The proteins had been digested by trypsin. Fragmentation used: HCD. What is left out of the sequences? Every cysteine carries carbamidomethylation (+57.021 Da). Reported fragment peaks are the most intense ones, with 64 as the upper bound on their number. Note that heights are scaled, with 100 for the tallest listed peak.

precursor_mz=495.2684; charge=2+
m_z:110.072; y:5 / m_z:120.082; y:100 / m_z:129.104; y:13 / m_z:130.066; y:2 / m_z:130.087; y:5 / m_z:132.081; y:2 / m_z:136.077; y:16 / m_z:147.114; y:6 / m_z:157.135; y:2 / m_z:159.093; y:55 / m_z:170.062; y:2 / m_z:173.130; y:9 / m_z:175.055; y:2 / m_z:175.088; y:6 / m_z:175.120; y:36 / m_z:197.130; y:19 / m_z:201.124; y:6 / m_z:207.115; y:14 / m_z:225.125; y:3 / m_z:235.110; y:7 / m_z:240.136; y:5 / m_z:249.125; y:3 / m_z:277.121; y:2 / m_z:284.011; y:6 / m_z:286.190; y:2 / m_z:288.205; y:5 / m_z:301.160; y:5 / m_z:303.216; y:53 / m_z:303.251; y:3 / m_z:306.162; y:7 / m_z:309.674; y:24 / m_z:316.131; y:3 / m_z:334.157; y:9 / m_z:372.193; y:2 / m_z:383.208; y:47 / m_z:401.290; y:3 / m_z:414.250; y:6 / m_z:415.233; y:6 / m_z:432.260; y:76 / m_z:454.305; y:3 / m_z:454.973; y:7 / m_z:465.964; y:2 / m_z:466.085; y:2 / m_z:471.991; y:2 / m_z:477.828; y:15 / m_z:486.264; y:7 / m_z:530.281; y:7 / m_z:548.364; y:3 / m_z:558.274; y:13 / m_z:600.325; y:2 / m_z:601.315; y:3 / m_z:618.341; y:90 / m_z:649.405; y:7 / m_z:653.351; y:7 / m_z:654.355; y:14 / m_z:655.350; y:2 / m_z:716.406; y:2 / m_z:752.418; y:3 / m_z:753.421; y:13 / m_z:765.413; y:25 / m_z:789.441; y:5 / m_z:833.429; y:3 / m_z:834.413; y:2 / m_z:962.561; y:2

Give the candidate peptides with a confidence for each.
{"[-17.0265]-QLFWEKR": 0.99}

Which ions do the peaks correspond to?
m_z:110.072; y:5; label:n/a / m_z:120.082; y:100; label:immonium F / m_z:129.104; y:13; label:n/a / m_z:130.066; y:2; label:n/a / m_z:130.087; y:5; label:n/a / m_z:132.081; y:2; label:n/a / m_z:136.077; y:16; label:n/a / m_z:147.114; y:6; label:n/a / m_z:157.135; y:2; label:n/a / m_z:159.093; y:55; label:immonium W / m_z:170.062; y:2; label:n/a / m_z:173.130; y:9; label:n/a / m_z:175.055; y:2; label:n/a / m_z:175.088; y:6; label:n/a / m_z:175.120; y:36; label:y1 / m_z:197.130; y:19; label:a2 / m_z:201.124; y:6; label:n/a / m_z:207.115; y:14; label:b2-H2O / m_z:225.125; y:3; label:b2 / m_z:235.110; y:7; label:n/a / m_z:240.136; y:5; label:n/a / m_z:249.125; y:3; label:n/a / m_z:277.121; y:2; label:n/a / m_z:284.011; y:6; label:n/a / m_z:286.190; y:2; label:y2-NH3 / m_z:288.205; y:5; label:n/a / m_z:301.160; y:5; label:y4-NH3(2+) / m_z:303.216; y:53; label:y2 / m_z:303.251; y:3; label:n/a / m_z:306.162; y:7; label:int. FW-CO / m_z:309.674; y:24; label:y4(2+) / m_z:316.131; y:3; label:int. WE / m_z:334.157; y:9; label:int. FW / m_z:372.193; y:2; label:b3 / m_z:383.208; y:47; label:y5(2+) / m_z:401.290; y:3; label:n/a / m_z:414.250; y:6; label:y3-H2O / m_z:415.233; y:6; label:y3-NH3 / m_z:432.260; y:76; label:y3 / m_z:454.305; y:3; label:n/a / m_z:454.973; y:7; label:n/a / m_z:465.964; y:2; label:n/a / m_z:466.085; y:2; label:n/a / m_z:471.991; y:2; label:n/a / m_z:477.828; y:15; label:n/a / m_z:486.264; y:7; label:parent-H2O(2+) / m_z:530.281; y:7; label:a4 / m_z:548.364; y:3; label:n/a / m_z:558.274; y:13; label:b4 / m_z:600.325; y:2; label:y4-H2O / m_z:601.315; y:3; label:y4-NH3 / m_z:618.341; y:90; label:y4 / m_z:649.405; y:7; label:n/a / m_z:653.351; y:7; label:n/a / m_z:654.355; y:14; label:n/a / m_z:655.350; y:2; label:n/a / m_z:716.406; y:2; label:n/a / m_z:752.418; y:3; label:n/a / m_z:753.421; y:13; label:n/a / m_z:765.413; y:25; label:y5 / m_z:789.441; y:5; label:n/a / m_z:833.429; y:3; label:n/a / m_z:834.413; y:2; label:n/a / m_z:962.561; y:2; label:n/a